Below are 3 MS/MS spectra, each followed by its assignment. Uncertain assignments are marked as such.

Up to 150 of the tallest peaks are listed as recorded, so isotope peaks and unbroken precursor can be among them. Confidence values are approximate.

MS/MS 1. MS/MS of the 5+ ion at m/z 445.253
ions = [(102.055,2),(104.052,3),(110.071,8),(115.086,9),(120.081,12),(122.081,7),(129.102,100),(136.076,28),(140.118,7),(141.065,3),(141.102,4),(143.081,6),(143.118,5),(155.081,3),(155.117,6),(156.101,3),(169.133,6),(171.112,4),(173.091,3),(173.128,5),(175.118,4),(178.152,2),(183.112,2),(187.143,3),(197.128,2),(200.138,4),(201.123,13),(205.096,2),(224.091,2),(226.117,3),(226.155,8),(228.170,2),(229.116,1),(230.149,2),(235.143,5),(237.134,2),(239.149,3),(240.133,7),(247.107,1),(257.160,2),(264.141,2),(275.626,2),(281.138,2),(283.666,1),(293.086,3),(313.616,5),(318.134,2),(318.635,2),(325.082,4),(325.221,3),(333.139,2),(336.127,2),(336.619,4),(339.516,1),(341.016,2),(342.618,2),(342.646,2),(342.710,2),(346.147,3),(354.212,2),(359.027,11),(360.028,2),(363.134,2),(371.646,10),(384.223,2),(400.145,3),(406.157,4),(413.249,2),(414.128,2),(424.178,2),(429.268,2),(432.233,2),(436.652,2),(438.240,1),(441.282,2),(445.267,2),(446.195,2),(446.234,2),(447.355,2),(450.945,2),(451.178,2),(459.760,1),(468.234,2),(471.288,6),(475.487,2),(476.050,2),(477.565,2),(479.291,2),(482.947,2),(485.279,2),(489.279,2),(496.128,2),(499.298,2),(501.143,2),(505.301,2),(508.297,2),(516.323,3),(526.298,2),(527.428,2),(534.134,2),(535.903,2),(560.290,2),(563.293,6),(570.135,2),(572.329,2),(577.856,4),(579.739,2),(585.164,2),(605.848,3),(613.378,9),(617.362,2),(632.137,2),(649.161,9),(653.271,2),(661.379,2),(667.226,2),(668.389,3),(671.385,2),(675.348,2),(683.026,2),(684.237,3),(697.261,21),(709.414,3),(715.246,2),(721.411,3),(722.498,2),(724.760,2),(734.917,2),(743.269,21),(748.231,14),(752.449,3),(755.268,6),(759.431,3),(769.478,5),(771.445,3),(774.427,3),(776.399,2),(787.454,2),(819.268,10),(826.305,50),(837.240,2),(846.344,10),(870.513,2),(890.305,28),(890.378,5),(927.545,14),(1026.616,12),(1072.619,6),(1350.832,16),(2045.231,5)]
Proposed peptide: unassigned

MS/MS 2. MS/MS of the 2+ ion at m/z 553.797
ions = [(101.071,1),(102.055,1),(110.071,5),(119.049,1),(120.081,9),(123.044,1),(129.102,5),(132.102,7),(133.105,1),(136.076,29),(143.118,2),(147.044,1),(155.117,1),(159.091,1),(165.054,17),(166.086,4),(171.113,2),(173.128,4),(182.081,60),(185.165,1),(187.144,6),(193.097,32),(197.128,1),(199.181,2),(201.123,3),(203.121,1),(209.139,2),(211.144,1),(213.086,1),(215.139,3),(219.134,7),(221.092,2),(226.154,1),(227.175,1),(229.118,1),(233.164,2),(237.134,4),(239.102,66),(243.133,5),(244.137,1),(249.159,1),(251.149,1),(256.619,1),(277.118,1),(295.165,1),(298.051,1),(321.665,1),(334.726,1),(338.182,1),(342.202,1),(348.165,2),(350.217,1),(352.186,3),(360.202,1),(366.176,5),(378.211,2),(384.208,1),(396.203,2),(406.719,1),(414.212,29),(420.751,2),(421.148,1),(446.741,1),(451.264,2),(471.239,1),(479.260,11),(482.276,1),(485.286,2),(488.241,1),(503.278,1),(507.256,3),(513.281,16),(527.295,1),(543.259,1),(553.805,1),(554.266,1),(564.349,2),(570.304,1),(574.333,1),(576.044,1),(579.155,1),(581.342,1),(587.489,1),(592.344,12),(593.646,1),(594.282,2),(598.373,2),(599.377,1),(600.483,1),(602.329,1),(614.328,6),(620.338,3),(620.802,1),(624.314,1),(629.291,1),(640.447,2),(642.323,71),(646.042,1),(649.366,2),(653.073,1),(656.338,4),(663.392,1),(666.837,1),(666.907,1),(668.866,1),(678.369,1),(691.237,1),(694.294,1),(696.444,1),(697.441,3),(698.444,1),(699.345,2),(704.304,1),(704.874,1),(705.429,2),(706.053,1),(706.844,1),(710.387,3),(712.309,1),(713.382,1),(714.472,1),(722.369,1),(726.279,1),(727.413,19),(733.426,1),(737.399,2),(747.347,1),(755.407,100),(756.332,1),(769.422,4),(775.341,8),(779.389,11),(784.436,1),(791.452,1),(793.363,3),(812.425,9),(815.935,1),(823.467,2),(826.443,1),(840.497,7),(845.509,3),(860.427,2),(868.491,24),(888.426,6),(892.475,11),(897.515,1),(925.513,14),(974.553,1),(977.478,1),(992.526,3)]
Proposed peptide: unidentified

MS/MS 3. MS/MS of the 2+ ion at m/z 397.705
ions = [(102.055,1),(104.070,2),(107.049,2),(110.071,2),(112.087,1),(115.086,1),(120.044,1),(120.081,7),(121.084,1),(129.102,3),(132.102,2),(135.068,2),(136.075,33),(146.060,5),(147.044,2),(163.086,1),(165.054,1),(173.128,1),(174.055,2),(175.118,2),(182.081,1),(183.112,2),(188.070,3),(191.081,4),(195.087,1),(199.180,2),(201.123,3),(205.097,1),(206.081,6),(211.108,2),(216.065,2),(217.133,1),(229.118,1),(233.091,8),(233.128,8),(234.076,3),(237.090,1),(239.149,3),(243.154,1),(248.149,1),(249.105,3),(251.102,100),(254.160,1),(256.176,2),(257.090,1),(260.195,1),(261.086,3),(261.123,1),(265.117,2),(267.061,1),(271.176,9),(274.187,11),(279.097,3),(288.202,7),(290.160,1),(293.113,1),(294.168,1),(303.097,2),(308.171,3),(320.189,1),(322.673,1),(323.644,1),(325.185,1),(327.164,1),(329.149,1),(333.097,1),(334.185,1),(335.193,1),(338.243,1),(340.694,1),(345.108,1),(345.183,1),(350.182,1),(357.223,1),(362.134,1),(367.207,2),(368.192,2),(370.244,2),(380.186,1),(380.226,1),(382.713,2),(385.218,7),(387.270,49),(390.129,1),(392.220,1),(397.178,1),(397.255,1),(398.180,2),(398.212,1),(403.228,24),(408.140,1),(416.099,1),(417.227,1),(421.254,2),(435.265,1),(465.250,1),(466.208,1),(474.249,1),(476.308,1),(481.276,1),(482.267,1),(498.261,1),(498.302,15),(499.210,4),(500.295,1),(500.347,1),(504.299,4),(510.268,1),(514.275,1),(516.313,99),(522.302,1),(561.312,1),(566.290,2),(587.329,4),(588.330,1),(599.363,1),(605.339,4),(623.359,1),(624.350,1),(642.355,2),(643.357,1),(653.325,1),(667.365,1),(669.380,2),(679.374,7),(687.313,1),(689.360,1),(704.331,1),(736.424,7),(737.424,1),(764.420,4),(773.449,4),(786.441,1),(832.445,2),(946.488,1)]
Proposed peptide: not identified

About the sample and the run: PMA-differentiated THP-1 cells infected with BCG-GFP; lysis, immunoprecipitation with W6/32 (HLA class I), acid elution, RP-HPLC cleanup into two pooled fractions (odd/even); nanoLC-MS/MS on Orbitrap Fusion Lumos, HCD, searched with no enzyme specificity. Recorded for this sample: organism: Homo sapiens infected with Mycobacterium bovis BCG; strain: THP-1; material: macrophage-like cells (PMA-differentiated); treatment: infection with BCG-GFP; extract: HLA class I-bound peptides (W6/32 immunoprecipitation); fraction: pooled odd HPLC fractions. No protease was used to prepare these peptides. The instrument was Orbitrap Fusion Lumos.